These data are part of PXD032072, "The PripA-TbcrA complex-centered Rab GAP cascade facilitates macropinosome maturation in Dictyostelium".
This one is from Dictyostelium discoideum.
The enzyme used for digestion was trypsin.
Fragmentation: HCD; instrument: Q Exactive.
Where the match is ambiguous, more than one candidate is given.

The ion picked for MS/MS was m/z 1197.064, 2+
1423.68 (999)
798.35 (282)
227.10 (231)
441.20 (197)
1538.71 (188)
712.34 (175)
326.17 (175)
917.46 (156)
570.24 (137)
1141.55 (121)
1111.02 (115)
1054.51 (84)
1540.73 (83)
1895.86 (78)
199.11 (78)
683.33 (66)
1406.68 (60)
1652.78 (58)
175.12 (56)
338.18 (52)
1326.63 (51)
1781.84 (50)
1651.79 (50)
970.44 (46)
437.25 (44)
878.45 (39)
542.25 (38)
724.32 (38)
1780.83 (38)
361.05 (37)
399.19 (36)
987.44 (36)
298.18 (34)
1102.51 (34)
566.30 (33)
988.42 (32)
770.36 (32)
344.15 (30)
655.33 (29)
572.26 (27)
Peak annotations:
175.12,y1
338.18,y2
437.25,y3
566.30,y4
917.46,y7
1054.51,y8
1141.55,y9
1326.63,y11
1423.68,y12
712.34,y12++
1538.71,y13
1651.79,y14
1780.83,y15
1895.86,y16
1111.02,y19++
399.19,b4
970.44,b9
1102.51,y19-NH3++
724.32,b7-H2O
199.11,PE-CO internal
227.10,PE internal
326.17,PEV internal
344.15,EVD internal
441.20,PEVD internal
570.24,PEVDE internal
683.33,PEVDEI internal
1652.78,y14 isotope
1781.84,y15 isotope
Possible sequences:
  TAPEVDEIDPGQSHGFFEVYR (99%)
Mods: none
Matched intensity: 82%
Bond coverage: 15 of 20
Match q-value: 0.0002
Taxon: Dictyostelium discoideum
Precursor neutral mass: 2392.113 Da